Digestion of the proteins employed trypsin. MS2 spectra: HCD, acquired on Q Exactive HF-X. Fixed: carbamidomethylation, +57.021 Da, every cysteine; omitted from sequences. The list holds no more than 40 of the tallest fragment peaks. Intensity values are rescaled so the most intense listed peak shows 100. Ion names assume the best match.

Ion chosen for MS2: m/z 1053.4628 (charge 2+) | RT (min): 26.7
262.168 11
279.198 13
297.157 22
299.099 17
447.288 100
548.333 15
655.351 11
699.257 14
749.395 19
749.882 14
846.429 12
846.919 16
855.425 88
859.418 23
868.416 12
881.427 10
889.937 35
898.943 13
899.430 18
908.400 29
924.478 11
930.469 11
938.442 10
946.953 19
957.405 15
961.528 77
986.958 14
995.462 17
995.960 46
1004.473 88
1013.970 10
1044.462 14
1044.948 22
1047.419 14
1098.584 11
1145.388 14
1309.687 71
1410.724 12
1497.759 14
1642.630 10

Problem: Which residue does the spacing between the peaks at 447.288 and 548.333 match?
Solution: Taking the difference yields 101.045, in agreement with threonine (T), residue mass 101.048.

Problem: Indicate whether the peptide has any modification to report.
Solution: Yes, modified as follows: phosphorylation on S3 and a SILAC label on K19.

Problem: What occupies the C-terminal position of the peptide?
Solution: K, that is, lysine.

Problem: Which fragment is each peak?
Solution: 279.198 = y2 +QK(+4.03), 447.288 = y4 +PA, 548.333 = y5 +T, 961.528 = y9, 1098.584 = y10 +H, 1309.687 = y12 +PN, 655.351 = y12 2+, 1410.724 = y13 +T, 1497.759 = y14 +S, 749.395 = y14 2+, 855.425 = y16 2+ +PD, 995.960 = y18 2+ +NS(+79.97), 1145.388 = b10, 262.168 = y2-NH3, 846.429 = y16-H2O 2+, 846.919 = y16-NH3 2+, 889.937 = y17-H3PO4 2+, 946.953 = y18-H3PO4 2+, 299.099 = b3-H3PO4, 699.257 = b7-H3PO4, 1047.419 = b10-H3PO4, 1642.630 = b15-NH3, 1004.473 = precursor-H3PO4 2+, 1044.462 = precursor-H2O 2+, 1044.948 = precursor-NH3 2+, 297.157 = PAQ internal

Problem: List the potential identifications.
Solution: DNS(+79.97)PDSTPNHPSQTTPAQK(+4.03), probability 0.99

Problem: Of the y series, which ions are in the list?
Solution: y2, y4, y5, y9, y10, y12, y13, y14, y16 and y18.

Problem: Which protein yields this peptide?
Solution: Ankyrin repeat domain-containing protein 12 (ANKRD12, Q6UB98), residues 147 to 165.